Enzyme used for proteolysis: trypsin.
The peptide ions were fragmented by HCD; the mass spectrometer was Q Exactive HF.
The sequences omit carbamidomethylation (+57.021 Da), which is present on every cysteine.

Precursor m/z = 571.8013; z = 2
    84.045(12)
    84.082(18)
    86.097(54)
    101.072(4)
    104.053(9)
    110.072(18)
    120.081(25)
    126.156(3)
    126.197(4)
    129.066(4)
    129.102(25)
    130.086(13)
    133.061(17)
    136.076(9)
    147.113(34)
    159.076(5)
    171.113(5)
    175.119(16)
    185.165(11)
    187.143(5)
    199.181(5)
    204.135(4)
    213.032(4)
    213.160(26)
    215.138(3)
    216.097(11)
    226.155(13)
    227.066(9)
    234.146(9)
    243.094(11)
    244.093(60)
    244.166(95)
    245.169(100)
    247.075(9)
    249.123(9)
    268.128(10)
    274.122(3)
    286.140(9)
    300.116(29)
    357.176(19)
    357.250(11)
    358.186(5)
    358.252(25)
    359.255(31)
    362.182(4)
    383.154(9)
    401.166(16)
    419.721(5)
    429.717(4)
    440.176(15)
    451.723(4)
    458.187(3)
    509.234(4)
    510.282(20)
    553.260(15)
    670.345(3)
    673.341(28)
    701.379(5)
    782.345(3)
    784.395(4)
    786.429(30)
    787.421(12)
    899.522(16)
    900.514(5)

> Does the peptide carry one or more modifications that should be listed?
None.

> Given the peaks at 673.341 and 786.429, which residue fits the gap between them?
Delta = 113.088; match: leucine or isoleucine (L/I) (residue mass 113.084).

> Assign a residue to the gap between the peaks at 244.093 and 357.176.
The residue mass of leucine or isoleucine (L/I) is 113.084, which matches the gap of 113.083.

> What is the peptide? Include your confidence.
DQIIYPHTR
Probability: 99%

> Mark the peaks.
84.045: imm. Q-NH3, 86.097: imm. L/I, 101.072: imm. Q, 110.072: imm. H, 136.076: imm. Y, 175.119: y1, 216.097: a2, 227.066: b2-NH3, 244.093: b2, 357.176: b3, 510.282: y4, 673.341: y5, 786.429: y6, 899.522: y7

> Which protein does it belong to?
ATP-binding cassette sub-family D member 3 (Abcd3, Q9VWC8), residues 527 to 535.